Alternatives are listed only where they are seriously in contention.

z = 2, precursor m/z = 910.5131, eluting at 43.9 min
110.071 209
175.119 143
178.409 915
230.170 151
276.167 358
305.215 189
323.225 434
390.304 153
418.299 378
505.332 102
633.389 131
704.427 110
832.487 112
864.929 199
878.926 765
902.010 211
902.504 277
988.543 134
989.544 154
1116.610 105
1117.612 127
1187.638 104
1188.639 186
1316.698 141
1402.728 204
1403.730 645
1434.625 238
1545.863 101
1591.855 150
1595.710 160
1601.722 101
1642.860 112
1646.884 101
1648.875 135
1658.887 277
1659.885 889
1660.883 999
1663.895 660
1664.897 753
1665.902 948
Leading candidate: (+304.21)-LSQAQGNLSVLETR
Confidence: secure, 99%
Theoretical neutral mass: 1819.0124 Da | Intensity explained: 20% | Bonds covered: 7 of 13 | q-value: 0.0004 | Measured neutral mass: 1819.012 Da | Order not fixed by the main ion series: G6-E12
Peaks accounted for:
y1: 175.119
y2: 276.167
whole tag: 305.215
a1: 390.304
b1: 418.299
b2: 505.332
b3: 633.389
b4: 704.427
b5: 832.487
y9: 988.543
y9 13C: 989.544
y10: 1116.610
y10 13C: 1117.612
y11: 1187.638
y13: 1402.728

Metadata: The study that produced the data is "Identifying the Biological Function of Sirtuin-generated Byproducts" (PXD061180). Source species: Homo sapiens. The sample: strain: HCT116; material: cell lysate; extract: soluble fraction after 48-58 °C heat gradient; multiplexed treatments: water control, O-acetyl-ADP-ribose, ADP-ribose, nicotinamide, NAD, AMP (1 mM each). Peptides were generated by digestion with trypsin. Instrument: Orbitrap Fusion Lumos, HCD.